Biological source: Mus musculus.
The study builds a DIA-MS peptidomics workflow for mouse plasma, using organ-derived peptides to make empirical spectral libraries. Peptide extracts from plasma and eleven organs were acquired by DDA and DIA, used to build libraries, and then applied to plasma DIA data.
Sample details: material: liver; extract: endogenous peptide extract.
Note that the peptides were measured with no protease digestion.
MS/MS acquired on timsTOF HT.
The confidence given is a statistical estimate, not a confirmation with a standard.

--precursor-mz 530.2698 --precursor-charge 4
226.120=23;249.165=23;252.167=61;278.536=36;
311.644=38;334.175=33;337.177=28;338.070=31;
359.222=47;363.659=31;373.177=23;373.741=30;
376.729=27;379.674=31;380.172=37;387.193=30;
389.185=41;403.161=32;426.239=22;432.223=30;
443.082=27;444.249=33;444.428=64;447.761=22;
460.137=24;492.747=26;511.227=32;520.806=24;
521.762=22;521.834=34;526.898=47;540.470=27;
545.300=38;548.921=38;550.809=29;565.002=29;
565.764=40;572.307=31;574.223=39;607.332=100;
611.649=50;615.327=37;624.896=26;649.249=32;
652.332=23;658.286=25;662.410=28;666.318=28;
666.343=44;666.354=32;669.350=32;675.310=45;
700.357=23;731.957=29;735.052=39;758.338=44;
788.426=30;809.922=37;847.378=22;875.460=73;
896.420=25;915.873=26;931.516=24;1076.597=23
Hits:
#1 M[Oxidation]QIMTHFPGAISDKIYIH (fairly confident, 90%)
Mods: oxidation on M1
Molecular formula: C96H148N24O26S2
Mass error: +3.0 ppm
Neutral mass: 2117.050 Da
Residues whose order the peaks leave open: M1-I3, M4-H6, P8-A10, D13-K14, Y16-H18
Annotation:
- 379.674: b6++
- 389.185: b3+
- 432.223: y3+
- 545.300: y4+
- 565.764: b10++
- 607.332: y11++
- 758.338: b6+
- 788.426: y6+
- 875.460: y7+